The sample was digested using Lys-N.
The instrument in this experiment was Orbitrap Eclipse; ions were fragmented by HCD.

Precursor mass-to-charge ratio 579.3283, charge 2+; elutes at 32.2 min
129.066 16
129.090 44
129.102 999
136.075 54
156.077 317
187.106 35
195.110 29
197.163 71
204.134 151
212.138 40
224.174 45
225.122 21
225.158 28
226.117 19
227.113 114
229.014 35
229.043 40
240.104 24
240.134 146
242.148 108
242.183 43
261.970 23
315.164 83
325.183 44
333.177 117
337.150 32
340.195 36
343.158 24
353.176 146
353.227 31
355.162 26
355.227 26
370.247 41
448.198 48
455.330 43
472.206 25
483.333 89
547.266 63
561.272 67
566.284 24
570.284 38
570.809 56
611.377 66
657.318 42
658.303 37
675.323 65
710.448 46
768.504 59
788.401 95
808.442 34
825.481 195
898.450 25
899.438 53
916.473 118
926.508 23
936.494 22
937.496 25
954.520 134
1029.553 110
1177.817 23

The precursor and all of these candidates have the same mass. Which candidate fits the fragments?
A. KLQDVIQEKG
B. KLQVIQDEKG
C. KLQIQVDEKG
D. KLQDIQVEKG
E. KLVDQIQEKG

Chosen: C (KLQIQVDEKG). The b and y ions that match come to 9 for A, 11 for B, 15 for C, 9 for D and 7 for E.

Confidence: 99%
Explained peaks:
  204.134 y2
  333.177 y3
  448.198 y4
  547.266 y5
  675.323 y6
  788.401 y7
  916.473 y8
  1029.553 y9
  242.183 b2
  370.247 b3
  483.333 b4
  611.377 b5
  710.448 b6
  825.481 b7
  954.520 b8
  187.106 y2-NH3
  315.164 y3-H2O
  657.318 y6-H2O
  658.303 y6-NH3
  898.450 y8-H2O
  899.438 y8-NH3
  224.174 b2-H2O
  225.158 b2-NH3
  808.442 b7-NH3
  936.494 b8-H2O
  937.496 b8-NH3
  455.330 a4
  570.809 parent-NH3 2+
  343.158 int QVD